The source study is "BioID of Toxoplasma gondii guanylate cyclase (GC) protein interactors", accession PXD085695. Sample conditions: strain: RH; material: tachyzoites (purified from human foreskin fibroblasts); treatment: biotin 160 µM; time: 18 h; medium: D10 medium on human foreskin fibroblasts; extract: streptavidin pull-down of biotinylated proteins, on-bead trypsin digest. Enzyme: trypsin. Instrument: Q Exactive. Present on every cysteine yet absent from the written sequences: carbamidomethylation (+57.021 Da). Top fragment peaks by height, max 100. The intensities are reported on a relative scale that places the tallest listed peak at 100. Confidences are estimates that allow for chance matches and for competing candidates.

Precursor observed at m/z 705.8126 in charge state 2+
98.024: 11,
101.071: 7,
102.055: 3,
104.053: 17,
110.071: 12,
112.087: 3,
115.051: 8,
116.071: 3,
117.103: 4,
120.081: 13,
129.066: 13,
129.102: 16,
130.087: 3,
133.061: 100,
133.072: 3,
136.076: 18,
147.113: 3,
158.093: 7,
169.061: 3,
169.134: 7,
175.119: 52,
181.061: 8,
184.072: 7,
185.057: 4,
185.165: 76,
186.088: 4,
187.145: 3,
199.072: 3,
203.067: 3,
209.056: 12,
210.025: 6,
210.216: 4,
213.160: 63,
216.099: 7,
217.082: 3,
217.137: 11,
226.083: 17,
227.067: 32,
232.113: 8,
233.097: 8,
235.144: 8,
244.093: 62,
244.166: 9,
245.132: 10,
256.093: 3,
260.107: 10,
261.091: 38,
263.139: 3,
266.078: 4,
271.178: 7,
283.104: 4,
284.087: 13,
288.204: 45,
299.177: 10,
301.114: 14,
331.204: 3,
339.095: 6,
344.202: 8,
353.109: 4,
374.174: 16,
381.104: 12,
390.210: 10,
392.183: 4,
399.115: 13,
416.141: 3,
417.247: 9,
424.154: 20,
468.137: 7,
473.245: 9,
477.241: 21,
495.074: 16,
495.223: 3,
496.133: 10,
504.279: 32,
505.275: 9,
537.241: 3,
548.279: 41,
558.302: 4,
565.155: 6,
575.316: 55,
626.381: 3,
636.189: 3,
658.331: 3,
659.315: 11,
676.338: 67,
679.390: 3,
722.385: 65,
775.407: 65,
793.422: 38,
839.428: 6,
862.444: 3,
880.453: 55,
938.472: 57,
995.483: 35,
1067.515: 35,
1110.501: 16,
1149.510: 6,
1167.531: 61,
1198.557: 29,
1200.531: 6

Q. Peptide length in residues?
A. Residues: 13.

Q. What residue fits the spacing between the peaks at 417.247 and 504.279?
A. Subtraction gives 87.032, which matches the residue mass of serine (S) (87.032).

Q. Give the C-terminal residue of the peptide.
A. R, arginine.

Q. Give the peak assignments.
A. 775.41 [y_7-H2O] | 722.39 [y_6] | 244.09 [b_2] | 1167.53 [y_11] | 575.32 [y_5] | 880.45 [y_8] | 175.12 [y_1] | 288.20 [y_2] | 793.42 [y_7] | 995.48 [y_9] | 504.28 [y_4] | 227.07 [b_2-NH3] | 226.08 [b_2-H2O] | 1110.50 [y_10] | 301.11 [b_3] | 284.09 [b_3-NH3] | 120.08 [Imm-F] | 399.12 [b_4-NH3] | 417.25 [y_3] | 271.18 [y_2-NH3] | 101.07 [Imm-Q] | 158.09 [y_1-NH3] | 216.10 [a_2] | 1149.51 [y_11-H2O] | 283.10 [b_3-H2O] | 185.06 [int(DS-H2O)] | 186.09 [int(QG)] | 416.14 [b_4] | 862.44 [y_8-H2O] | 199.07 [int(SE-H2O)] | 217.08 [int(SE)] | 112.09 [Imm-R-NH3] | 203.07 [int(DS)] | 102.06 [Imm-E]

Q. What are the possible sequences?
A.
  DQGDDSAFASEIR (very high, 99%)
Likely also present: VLMEYVQASSGAR, 2+, precursor 705.86. Ions: 213.16 [b_2] | 344.20 [b_3] | 390.21 [y_4] | 473.25 [b_4] | 477.24 [y_5] | 548.28 [y_6] | 676.34 [y_7] | 938.47 [y_9] | 1067.52 [y_10] | 1198.56 [y_11]